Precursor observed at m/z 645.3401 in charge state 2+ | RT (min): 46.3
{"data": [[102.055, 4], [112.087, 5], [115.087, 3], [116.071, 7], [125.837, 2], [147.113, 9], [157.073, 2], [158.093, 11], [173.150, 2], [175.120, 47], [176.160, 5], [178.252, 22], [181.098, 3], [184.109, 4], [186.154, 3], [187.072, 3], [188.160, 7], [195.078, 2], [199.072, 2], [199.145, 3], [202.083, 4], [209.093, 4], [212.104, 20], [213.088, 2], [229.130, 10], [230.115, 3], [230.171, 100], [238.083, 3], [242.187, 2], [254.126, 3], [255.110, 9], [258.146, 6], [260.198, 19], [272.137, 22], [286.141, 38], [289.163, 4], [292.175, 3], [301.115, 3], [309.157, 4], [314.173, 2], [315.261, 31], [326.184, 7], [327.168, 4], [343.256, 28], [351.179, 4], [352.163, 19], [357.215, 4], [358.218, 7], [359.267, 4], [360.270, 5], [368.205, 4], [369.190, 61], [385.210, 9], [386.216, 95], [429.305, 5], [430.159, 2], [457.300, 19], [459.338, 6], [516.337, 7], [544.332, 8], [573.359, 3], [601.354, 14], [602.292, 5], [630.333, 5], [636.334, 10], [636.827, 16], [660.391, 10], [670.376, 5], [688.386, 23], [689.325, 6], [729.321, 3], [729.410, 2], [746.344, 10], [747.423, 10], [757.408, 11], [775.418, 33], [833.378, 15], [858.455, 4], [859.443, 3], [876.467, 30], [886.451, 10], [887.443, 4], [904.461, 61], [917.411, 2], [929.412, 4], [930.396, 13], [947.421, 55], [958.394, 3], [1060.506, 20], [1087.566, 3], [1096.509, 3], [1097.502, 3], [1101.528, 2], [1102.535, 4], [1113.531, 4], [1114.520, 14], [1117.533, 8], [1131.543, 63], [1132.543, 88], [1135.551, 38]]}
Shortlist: {"[TMT6plex]-INSGSSEPNR": "99%"}
Modifications: a TMT 6/10/11-plex tag on the N-terminus
Cleavages seen: 9 of 9
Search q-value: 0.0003
Species: Desulfitobacterium hafniense
Precursor neutral mass: 1288.666 Da
Cleavage: one end was not made by the enzyme
Stretches of unproven order: none
Fragment matches:
- immonium E, 102.055
- immonium R-NH3, 112.087
- y1-NH3+, 158.093
- y1+, 175.120
- int. PN-CO, 184.109
- int. NS, 202.083
- int. PN, 212.104
- intact tag, 230.171
- y2-NH3+, 272.137
- y2+, 289.163
- a1+, 315.261
- b1+, 343.256
- y3-H2O+, 368.205
- y3-NH3+, 369.190
- y3+, 386.216
- a2+, 429.305
- b2+, 457.300
- a3+, 516.337
- b3+, 544.332
- a4+, 573.359
- b4+, 601.354
- y5+, 602.292
- precursor-H2O++, 636.334
- precursor-NH3++, 636.827
- a5+, 660.391
- b5-H2O+, 670.376
- b5+, 688.386
- y6+, 689.325
- y7-NH3+, 729.321
- y7+, 746.344
- a6+, 747.423
- b6-H2O+, 757.408
- b6+, 775.418
- y8+, 833.378
- a7+, 876.467
- b7-H2O+, 886.451
- b7-NH3+, 887.443
- b7+, 904.461
- y9-H2O+, 929.412
- y9-NH3+, 930.396
- y9+, 947.421

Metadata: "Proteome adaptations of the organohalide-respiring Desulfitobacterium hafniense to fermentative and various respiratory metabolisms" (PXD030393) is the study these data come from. The sample was taken from Desulfitobacterium hafniense DCB-2. Experimental condition: strain: DCB-2; material: cells; extract: OFF-Gel peptide fraction; fraction: 06. The sample was digested using trypsin. The measurements used Orbitrap Fusion Lumos as the mass spectrometer and HCD for fragmentation.